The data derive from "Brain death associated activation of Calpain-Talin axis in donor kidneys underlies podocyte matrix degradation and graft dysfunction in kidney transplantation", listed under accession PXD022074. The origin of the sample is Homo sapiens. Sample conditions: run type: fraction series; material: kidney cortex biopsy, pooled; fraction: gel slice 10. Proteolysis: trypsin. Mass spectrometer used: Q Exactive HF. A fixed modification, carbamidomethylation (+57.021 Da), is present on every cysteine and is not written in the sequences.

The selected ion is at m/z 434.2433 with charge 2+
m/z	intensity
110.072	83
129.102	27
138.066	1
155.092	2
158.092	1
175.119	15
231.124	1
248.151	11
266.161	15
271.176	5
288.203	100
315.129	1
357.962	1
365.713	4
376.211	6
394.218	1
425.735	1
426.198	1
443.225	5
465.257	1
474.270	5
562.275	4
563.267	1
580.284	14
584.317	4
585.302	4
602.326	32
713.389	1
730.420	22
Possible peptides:
1. HKQADIR [99%]
PTMs: none
Formula: C36H62N14O11
Calculated monoisotopic mass: 866.4722 Da
Matched intensity: 90%
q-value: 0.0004
Species: Homo sapiens
Precursor neutral mass: 866.472 Da
Residues the ladder does not order: none
Annotated peaks: [(110.072, "imm(H)"), (158.092, "y1-NH3"), (175.119, "y1"), (248.151, "b2-H2O"), (266.161, "b2"), (271.176, "y2-NH3"), (288.203, "y2"), (315.129, "int. QAD"), (365.713, "y6^2"), (376.211, "b3-H2O"), (394.218, "b3"), (443.225, "int. KQAD"), (465.257, "b4"), (474.270, "y4"), (562.275, "b5-H2O"), (580.284, "b5"), (584.317, "y5-H2O"), (585.302, "y5-NH3"), (602.326, "y5"), (713.389, "y6-NH3"), (730.420, "y6")]